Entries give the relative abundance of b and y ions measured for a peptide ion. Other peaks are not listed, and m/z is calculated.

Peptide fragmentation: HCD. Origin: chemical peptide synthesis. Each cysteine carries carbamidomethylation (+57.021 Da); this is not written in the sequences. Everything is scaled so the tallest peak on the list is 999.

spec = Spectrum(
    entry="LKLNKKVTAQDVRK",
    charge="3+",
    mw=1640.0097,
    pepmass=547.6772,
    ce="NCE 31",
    Mz=[147.1128, 242.1863, 303.2139, 323.1876, 355.2704, 358.7061, 363.2552, 402.2823, 409.2299, 412.7895, 458.7642, 463.3133, 469.3133, 498.8318, 517.3093, 522.8116, 562.8611, 586.8591, 597.4083, 620.3746, 643.8806, 645.3679, 700.4226, 716.4050, 725.5032, 764.4701, 817.4526, 824.5717, 916.5211, 1044.6160],
    ab=[40, 180, 10, 10, 60, 30, 30, 320, 80, 110, 40, 70, 20, 60, 90, 70, 20, 90, 20, 190, 220, 140, 999, 120, 30, 110, 180, 20, 100, 40],
    annotation=["y1", "b2", "y2", "y5++", "b3", "y6++", "b6++", "y3", "y7++", "b7++", "y8++", "b8++", "b4", "b9++", "y4", "y9++", "b10++", "y10++", "b5", "b11++", "y11++", "y5", "y12++", "y6", "b6", "y13++", "y7", "b7", "y8", "y9"]
)

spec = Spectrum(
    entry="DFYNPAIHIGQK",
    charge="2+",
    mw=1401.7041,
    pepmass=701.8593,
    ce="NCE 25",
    Mz=[147.1128, 263.1026, 332.1928, 426.1660, 432.2585, 445.2769, 489.2800, 540.2089, 570.8116, 582.3358, 644.3458, 695.4199, 708.2988, 766.4570, 821.3828, 863.5098, 958.4418, 977.5527, 1071.5258, 1128.5472, 1140.6160, 1256.6058],
    ab=[30, 310, 90, 220, 150, 50, 180, 110, 260, 190, 120, 80, 30, 70, 30, 999, 40, 290, 60, 10, 100, 30],
    annotation=["y1", "b2", "y3", "b3", "y8++", "y4", "y9++", "b4", "y10++", "y5", "y11++", "y6", "b6", "y7", "b7", "y8", "b8", "y9", "b9", "b10", "y10", "b11"]
)

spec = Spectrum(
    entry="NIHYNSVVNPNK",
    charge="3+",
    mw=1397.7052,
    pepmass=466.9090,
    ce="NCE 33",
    Mz=[147.1128, 228.1343, 261.1557, 358.2085, 365.1932, 472.2514, 528.2565, 571.3198, 586.2964, 642.2994, 670.3882, 729.3315, 828.3999],
    ab=[132, 29, 132, 999, 235, 353, 132, 543, 29, 132, 44, 338, 44],
    annotation=["y1", "b2", "y2", "y3", "b3", "y4", "b4", "y5", "y10++", "b5", "y6", "b6", "b7"]
)

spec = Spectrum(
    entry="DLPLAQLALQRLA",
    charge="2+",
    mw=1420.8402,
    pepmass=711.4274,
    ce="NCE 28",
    Mz=[203.1390, 229.1183, 326.1711, 359.2401, 439.2551, 487.2987, 510.2922, 597.3719, 600.3828, 610.3615, 638.3508, 671.4199, 751.4349, 784.5040, 822.4720, 912.5625, 935.5560, 983.5997, 1096.6837, 1193.7365, 1219.7157],
    ab=[20, 50, 90, 90, 50, 100, 80, 999, 140, 70, 40, 200, 50, 130, 40, 160, 20, 150, 40, 70, 10],
    annotation=["y2", "b2", "b3", "y3", "b4", "y4", "b5", "y11++", "y5", "b11++", "b6", "y6", "b7", "y7", "b8", "y8", "b9", "y9", "y10", "y11", "b11"]
)

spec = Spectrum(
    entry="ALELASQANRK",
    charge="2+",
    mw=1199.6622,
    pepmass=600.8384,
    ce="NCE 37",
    Mz=[147.1128, 185.1284, 303.2139, 314.1711, 352.1959, 387.7145, 417.2568, 427.2551, 444.2565, 488.2939, 498.2922, 508.7778, 565.3198, 585.3243, 616.3525, 703.3846, 774.4217, 887.5057, 1016.5483],
    ab=[40, 959, 40, 569, 90, 90, 80, 70, 120, 210, 20, 80, 50, 20, 170, 819, 999, 490, 440],
    annotation=["y1", "b2", "y2", "b3", "y6++", "y7++", "y3", "b4", "y8++", "y4", "b5", "y9++", "y10++", "b6", "y5", "y6", "y7", "y8", "y9"]
)

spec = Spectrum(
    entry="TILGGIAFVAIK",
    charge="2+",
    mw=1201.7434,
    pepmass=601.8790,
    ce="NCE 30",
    Mz=[147.1128, 215.1390, 260.1969, 328.2231, 331.2340, 430.3024, 442.2660, 494.8131, 577.3708, 648.4079, 761.4920, 818.5134, 875.5349, 988.6190],
    ab=[50, 649, 20, 60, 80, 60, 20, 30, 70, 200, 40, 170, 649, 999],
    annotation=["y1", "b2", "y2", "b3", "y3", "y4", "b5", "y10++", "y5", "y6", "y7", "y8", "y9", "y10"]
)

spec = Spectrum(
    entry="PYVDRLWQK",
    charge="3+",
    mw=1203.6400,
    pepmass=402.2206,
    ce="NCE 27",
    Mz=[147.1128, 261.1234, 275.1714, 316.1635, 360.1918, 365.7216, 372.7056, 423.2350, 461.2507, 465.7452, 472.7693, 529.7745, 554.3009, 574.3348, 631.3198, 730.4359, 744.4039, 845.4628, 930.4832, 944.5312],
    ab=[180, 120, 40, 40, 10, 70, 20, 50, 30, 40, 519, 30, 999, 20, 20, 20, 30, 80, 40, 30],
    annotation=["y1", "b2", "y2", "b5++", "b3", "y5++", "b6++", "y6++", "y3", "b7++", "y7++", "b8++", "y8++", "y4", "b5", "y5", "b6", "y6", "b7", "y7"]
)

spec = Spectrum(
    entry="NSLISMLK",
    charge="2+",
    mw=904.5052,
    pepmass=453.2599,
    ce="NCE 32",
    Mz=[147.1128, 202.0822, 260.1969, 315.1663, 391.2374, 478.2694, 591.3535, 704.4375, 791.4695],
    ab=[410, 370, 350, 220, 190, 889, 999, 500, 250],
    annotation=["y1", "b2", "y2", "b3", "y3", "y4", "y5", "y6", "y7"]
)

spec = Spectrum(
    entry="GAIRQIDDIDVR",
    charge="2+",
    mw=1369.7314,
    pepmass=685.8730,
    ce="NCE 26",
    Mz=[175.1190, 274.1874, 398.2510, 502.2984, 617.3253, 732.3522, 754.4206, 869.4476, 973.4949, 1097.5586, 1196.6270],
    ab=[50, 999, 20, 120, 100, 10, 110, 100, 10, 430, 20],
    annotation=["y1", "y2", "b4", "y4", "y5", "y6", "b7", "b8", "y8", "b10", "b11"]
)

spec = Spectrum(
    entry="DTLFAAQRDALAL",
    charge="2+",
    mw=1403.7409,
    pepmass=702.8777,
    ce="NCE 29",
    Mz=[132.1019, 203.1390, 217.0819, 316.2231, 330.1660, 452.2378, 477.2344, 509.7513, 538.2984, 545.2698, 548.2715, 601.8118, 619.3086, 637.3304, 658.3882, 747.3672, 786.4468, 857.4839, 903.4683, 928.5211, 1018.4952, 1075.5895, 1089.5323, 1188.6736, 1202.6165, 1273.6536],
    ab=[353, 868, 353, 71, 575, 30, 222, 343, 30, 343, 161, 91, 61, 40, 182, 20, 282, 686, 71, 959, 161, 686, 999, 71, 787, 172],
    annotation=["y1", "y2", "b2", "y3", "b3", "b8++", "b4", "b9++", "y10++", "b10++", "b5", "b11++", "b6", "b12++", "y6", "b7", "y7", "y8", "b8", "y9", "b9", "y10", "b10", "y11", "b11", "b12"]
)

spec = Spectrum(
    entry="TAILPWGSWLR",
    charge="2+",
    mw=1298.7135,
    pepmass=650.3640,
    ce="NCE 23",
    Mz=[173.0921, 286.1761, 399.2602, 451.2376, 496.3130, 507.7796, 564.3217, 618.3358, 804.4152, 901.4679, 1014.5519, 1127.6360],
    ab=[80, 539, 320, 250, 10, 150, 40, 30, 30, 999, 150, 40],
    annotation=["b2", "b3", "b4", "y7++", "b5", "y8++", "y9++", "y5", "y6", "y7", "y8", "y9"]
)

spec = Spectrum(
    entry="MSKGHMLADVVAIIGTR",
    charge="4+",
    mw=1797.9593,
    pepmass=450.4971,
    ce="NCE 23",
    Mz=[175.1190, 219.0798, 223.6397, 276.1666, 280.1818, 315.7003, 333.1881, 390.5317, 414.2108, 428.7120, 446.2722, 486.2255, 535.7597, 559.3562, 585.2939, 620.8125, 630.3933, 677.3545, 785.3797, 856.4168, 971.4437, 1070.5122, 1240.6177],
    ab=[40, 20, 160, 40, 90, 10, 959, 10, 20, 20, 949, 290, 829, 270, 589, 999, 300, 170, 10, 20, 40, 70, 50],
    annotation=["y1", "b2", "y4++", "y2", "y5++", "y6++", "y3", "b11+++", "b12+++", "b8++", "y4", "b9++", "b10++", "y5", "b11++", "b12++", "y6", "b13++", "b7", "b8", "b9", "b10", "b12"]
)